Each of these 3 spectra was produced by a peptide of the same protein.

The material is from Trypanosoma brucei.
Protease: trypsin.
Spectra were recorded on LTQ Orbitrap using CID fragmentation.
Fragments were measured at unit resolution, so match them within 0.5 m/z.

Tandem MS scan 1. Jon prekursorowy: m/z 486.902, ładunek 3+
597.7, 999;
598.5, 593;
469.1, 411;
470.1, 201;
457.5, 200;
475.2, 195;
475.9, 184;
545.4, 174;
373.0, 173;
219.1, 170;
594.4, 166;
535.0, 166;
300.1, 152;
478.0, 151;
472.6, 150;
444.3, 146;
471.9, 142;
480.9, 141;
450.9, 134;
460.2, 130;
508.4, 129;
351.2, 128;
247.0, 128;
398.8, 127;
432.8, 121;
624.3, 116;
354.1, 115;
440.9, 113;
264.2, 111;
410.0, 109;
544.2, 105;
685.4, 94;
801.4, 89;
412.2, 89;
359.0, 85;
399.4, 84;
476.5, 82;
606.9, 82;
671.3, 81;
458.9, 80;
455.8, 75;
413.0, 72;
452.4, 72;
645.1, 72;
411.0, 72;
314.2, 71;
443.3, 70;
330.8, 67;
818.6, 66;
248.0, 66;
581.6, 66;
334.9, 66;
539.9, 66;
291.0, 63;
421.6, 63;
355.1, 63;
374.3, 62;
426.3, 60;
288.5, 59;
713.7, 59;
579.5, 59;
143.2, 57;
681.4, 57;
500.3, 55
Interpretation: VFYAC[Carbamidomethyl]C[Carbamidomethyl]LTATPR, probability 99%
Explained peaks: 219.1 = a2; 247.0 = b2; 373.0 = y3; 410.0 = b3 or y7++; 444.3 = y4; 457.5 = b7++; 508.4 = b8++; 594.4 = b10++; 597.7 = y10-H2O++; 606.9 = y10++

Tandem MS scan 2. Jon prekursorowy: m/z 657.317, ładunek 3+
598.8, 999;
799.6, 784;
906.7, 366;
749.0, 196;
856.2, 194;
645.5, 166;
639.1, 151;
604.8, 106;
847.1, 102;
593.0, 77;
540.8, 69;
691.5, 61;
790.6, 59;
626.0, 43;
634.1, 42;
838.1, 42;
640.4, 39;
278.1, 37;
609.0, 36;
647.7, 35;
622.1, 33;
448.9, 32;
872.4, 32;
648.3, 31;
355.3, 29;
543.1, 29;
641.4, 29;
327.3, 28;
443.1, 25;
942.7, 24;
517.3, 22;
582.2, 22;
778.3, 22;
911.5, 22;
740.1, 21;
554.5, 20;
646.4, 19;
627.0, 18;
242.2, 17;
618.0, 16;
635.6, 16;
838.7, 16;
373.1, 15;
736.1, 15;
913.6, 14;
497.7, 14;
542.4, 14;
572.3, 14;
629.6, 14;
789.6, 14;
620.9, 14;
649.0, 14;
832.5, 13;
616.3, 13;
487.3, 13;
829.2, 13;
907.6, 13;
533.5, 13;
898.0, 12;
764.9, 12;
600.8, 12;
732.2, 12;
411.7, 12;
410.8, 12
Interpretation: SATITDDGESPHPLRDMK, probability 99%
Explained peaks: 278.1 = y2; 540.8 = y9++; 598.8 = y16-H2O+++; 604.8 = y16+++; 634.1 = y11++; 645.5 = y5-NH3 or b13-H2O++; 691.5 = y12++; 749.0 = y13++; 799.6 = y14++; 847.1 = b16++ or y15-H2O++; 856.2 = y15++; 872.4 = b9-H2O; 906.7 = y16++

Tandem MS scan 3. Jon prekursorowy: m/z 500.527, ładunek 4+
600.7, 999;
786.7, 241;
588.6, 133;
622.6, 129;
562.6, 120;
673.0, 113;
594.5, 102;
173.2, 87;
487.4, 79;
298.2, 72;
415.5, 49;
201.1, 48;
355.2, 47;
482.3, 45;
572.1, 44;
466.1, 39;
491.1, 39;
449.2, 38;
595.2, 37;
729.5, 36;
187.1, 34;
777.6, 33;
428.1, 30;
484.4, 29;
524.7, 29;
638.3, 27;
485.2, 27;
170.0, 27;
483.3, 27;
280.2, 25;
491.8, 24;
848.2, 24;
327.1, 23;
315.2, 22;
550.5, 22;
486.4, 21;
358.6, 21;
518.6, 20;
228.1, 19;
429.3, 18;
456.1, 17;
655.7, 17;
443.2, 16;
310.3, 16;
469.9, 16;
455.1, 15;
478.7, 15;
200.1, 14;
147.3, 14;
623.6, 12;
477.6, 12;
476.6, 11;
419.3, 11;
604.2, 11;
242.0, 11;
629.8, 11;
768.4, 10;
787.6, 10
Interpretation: SLNINLTTEEREQVPKK, probability 99%
Explained peaks: 173.2 = a2; 201.1 = b2; 298.2 = b3-NH3; 315.2 = b3; 355.2 = y3-NH3; 428.1 = b4; 562.6 = y14+++; 594.5 = y15-H2O+++; 600.7 = y15+++; 622.6 = y10++; 673.0 = y11++; 729.5 = y12++; 786.7 = y13++

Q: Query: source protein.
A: Elongation factor 2 (Tb10.70.2650, Q38BE4).

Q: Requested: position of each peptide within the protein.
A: SLNINLTTEEREQVPKK (300-316), SATITDDGESPHPLRDMK (467-484), VFYACCLTATPR (716-727).

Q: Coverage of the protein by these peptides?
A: Covered residues: 47/846 (6%).